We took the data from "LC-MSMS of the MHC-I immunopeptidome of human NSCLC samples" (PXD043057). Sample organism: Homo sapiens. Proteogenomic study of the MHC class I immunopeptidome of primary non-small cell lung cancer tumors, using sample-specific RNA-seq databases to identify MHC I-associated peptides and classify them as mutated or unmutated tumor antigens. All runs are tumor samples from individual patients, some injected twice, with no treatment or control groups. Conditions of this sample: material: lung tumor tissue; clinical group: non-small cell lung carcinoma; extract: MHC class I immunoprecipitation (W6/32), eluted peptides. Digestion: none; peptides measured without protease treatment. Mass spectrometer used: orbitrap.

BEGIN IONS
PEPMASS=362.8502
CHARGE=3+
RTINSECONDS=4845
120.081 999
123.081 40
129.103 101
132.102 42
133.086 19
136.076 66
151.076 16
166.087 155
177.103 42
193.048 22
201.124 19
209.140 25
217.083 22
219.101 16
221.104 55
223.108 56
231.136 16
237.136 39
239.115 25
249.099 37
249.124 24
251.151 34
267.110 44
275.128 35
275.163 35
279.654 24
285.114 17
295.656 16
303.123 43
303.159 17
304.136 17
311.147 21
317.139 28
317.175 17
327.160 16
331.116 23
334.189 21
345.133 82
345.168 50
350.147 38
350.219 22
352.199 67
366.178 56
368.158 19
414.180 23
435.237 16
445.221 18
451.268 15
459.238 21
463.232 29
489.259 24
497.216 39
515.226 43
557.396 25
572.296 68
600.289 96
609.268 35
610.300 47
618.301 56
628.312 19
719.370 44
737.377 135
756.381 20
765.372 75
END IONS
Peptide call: FEHTIHVGF
Confidence in the match: firm, 99%
Elemental formula: C52H71N13O13
Mass error: -0.6 ppm
Cleavages seen: 6 of 8
Order not fixed by the main ion series: F1-H3
Annotation:
120.081 imm F
166.087 y1
209.140 int(HV-CO)
221.104 int(HT-H2O)
223.108 y2
237.136 int(HV)
239.115 int(HT)
249.099 int(EH-H2O)
249.124 a2
251.151 int(IH)
267.110 int(EH)
334.189 int(HTI-H2O)
350.147 int(EHT-H2O)
350.219 int(IHV)
352.199 int(HTI)
368.158 int(EHT)
414.180 b3
451.268 int(TIHV)
459.238 y4
489.259 int(HTIH)
497.216 b4-H2O
515.226 b4
610.300 b5-H2O
628.312 b5
737.377 a6
765.372 b6